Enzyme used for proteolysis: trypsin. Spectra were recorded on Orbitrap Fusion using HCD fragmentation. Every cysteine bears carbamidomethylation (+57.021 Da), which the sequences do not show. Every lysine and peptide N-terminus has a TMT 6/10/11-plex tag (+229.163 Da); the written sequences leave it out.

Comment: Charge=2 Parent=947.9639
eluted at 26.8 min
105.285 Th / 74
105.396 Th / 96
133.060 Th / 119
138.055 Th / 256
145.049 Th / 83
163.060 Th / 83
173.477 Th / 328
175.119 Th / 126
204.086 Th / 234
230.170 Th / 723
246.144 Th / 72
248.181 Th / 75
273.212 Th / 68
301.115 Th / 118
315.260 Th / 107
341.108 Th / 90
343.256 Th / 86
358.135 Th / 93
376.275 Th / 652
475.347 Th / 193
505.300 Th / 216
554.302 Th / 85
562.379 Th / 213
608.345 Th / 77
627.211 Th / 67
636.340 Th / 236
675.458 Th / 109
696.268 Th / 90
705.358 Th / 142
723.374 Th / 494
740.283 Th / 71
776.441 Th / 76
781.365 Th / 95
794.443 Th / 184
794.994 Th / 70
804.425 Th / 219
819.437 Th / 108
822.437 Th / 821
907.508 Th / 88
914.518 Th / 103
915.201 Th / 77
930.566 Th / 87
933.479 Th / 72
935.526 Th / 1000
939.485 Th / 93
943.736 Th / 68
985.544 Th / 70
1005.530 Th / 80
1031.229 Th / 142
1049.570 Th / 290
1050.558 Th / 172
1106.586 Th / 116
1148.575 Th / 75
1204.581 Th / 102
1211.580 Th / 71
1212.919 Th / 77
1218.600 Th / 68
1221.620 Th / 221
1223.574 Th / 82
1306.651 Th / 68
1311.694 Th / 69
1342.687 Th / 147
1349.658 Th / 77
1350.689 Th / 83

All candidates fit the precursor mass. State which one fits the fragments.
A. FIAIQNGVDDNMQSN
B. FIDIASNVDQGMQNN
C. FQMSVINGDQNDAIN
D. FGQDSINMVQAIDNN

Candidate C: FQMSVINGDQNDAIN.

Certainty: 99%
What each peak is: 133.060 y1 +N, 246.144 y2 +I, 505.300 b2 +FQ, 636.340 b3 +M, 723.374 b4 +S, 822.437 b5 +V, 935.526 b6 +I, 1049.570 b7 +N, 1106.586 b8 +G, 1221.620 b9 +D, 1349.658 b10 +Q, 705.358 b4-H2O, 804.425 b5-H2O, 1204.581 b9-NH3, 608.345 a3, 794.443 a5, 301.115 internal-GDQ, 358.135 internal-DQN, 230.170 whole tag